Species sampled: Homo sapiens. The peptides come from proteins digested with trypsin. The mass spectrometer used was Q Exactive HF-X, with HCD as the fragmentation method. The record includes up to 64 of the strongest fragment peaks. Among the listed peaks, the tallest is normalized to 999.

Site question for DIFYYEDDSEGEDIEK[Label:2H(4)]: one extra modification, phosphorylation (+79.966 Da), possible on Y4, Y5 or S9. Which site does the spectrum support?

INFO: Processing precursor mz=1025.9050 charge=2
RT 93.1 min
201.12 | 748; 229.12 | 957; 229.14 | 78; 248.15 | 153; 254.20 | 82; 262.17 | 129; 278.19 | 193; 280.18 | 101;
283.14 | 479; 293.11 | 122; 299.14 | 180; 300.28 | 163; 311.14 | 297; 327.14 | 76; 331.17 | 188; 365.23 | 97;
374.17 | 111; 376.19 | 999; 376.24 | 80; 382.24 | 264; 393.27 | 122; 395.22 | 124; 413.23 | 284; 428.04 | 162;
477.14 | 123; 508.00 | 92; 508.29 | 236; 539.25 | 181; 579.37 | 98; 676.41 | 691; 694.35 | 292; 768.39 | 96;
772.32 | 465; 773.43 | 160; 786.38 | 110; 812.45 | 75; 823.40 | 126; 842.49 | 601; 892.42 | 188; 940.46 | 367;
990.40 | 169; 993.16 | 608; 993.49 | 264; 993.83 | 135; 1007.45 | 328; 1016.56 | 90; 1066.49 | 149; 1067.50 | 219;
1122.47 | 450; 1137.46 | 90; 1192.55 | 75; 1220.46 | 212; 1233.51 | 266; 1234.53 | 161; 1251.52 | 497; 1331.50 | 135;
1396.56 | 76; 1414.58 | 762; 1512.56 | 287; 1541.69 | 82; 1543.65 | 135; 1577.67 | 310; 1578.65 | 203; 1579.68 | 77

The modification is located at S9, i.e. DIFYYEDDS[Phospho]EGEDIEK[Label:2H(4)]. The ion evidence from y8 at 990.40 and y10 at 1220.46 matches a modified S9 and not a modification on Y5. The modification must be on S9, not on Y4, to fit b4 at 539.25, y10 at 1220.46 and y12 at 1512.56.

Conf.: 99%
Annotation:
ion	m/z
y2	280.18
y3	393.27
y4	508.29
y6	694.35
y7	823.40
y8	990.40
y10	1220.46
y12	1512.56
b2	229.12
b3	376.19
b4	539.25
y2-H2O	262.17
y3-NH3	376.24
y8-H3PO4	892.42
y9-H3PO4	1007.45
y10-H3PO4	1122.47
y11-H3PO4	1251.52
y11-H2O	1331.50
y12-H3PO4	1414.58
y13-H3PO4	1577.67
a2	201.12
internal FY-CO	283.14
internal YE	293.11
internal YY-CO	299.14
internal FY	311.14
internal YY	327.14